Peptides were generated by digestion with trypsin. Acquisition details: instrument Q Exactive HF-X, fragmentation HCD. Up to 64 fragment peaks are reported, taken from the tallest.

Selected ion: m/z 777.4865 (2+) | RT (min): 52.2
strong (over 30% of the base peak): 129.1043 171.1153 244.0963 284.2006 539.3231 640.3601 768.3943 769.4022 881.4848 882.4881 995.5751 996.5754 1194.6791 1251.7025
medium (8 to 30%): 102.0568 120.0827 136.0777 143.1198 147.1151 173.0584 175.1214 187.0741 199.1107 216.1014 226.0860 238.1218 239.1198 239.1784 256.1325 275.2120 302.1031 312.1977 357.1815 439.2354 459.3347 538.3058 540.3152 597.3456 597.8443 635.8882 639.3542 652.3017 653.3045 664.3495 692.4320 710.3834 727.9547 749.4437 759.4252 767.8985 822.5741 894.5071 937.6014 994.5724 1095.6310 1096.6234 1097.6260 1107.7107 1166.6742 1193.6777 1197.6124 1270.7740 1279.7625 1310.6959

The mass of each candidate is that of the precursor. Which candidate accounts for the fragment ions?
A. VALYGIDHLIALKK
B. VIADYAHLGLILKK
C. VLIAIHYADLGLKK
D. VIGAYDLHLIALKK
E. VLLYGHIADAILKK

Which one? A, VALYGIDHLIALKK.

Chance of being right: 99%
Fragment ions:
147.1151 → y1
275.2120 → y2
459.3347 → y4
822.5741 → y7
937.6014 → y8
1107.7107 → y10
1270.7740 → y11
635.8882 → y11^2+
692.4320 → y12^2+
727.9547 → y13^2+
171.1153 → b2
284.2006 → b3
1095.6310 → b10
1166.6742 → b11
1279.7625 → b12
129.1043 → y1-18
539.3231 → b10-18^2+
143.1198 → a2
136.0777 → imm Y
Further peaks fit a co-eluting peptide: DGEGPTLIETVTYR/2 at m/z 775.90, with b2 173.0584, y1 175.1214, b3 302.1031, y3 439.2354, y4 538.3058, y5 639.3542, y7 881.4848, y8 994.5724